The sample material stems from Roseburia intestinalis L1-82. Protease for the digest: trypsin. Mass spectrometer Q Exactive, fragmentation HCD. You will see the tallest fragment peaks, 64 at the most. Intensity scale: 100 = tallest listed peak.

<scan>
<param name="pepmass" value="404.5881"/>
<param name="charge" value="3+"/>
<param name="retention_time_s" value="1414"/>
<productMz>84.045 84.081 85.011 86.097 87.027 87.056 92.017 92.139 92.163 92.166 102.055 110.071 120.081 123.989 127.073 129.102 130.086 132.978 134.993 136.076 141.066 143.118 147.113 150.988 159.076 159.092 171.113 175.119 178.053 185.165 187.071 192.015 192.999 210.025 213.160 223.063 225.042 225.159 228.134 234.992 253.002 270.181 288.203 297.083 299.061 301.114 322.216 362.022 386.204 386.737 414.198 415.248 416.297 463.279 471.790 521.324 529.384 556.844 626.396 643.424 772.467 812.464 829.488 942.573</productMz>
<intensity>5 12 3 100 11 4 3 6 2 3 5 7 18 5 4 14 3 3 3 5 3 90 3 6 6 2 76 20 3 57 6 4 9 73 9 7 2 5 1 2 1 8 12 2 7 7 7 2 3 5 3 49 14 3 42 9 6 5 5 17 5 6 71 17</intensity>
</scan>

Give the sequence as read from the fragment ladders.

The precursor m/z of 404.5881 at charge 3+ translates to a neutral mass of 1210.742 Da.

The y ladder begins at 19.018 (water plus a proton) and is read from the C-terminus:
y1 175.119: +156.101 = R
y2 288.203: +113.084 = L/I
y3 416.297: +128.094 = K
y4 529.384: +113.087 = L/I
y5 643.424: +114.040 = N
y6 772.467: +129.043 = E
y7 829.488: +57.021 = G
y8 942.573: +113.085 = L/I
Gap between the last y ion and the whole peptide (MH+): 269.18 = tentatively L/I + R, order unknown

We read the b series from the N-terminus, starting from a proton (1.007):
b2 171.113: +170.106 = tentatively A + V, or G + L/I, order unknown
b3 270.181: +99.068 = V

So far the sequence reads [gap 170.106]VLGENLKLR, with masses in place of the unread parts. Read L as L or I.

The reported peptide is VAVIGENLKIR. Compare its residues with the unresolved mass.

- VA: calculated 170.106, observed 170.106
Its calculated mass is 1210.740 Da, and the precursor gives 1210.742.

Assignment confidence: confident
Fragment assignments:
y1+	175.119
y2+	288.203
y3+	416.297
y4+	529.384
y5+	643.424
y5++	322.216
y6+	772.467
y6++	386.737
y7+	829.488
y7++	415.248
y8+	942.573
y8++	471.790
y9++	521.324
y10++	556.844
b2+	171.113
b3+	270.181
y5-NH3+	626.396
y7-NH3+	812.464
y8-NH3++	463.279
a2+	143.118
int GE-CO	159.076
int VI-CO	185.165
int GE	187.071
int VI	213.160
int NL	228.134
int GEN	301.114
int IGEN	414.198
immonium E-H2O	84.045
immonium K-NH3	84.081
immonium L/I	86.097
immonium N	87.056
immonium E	102.055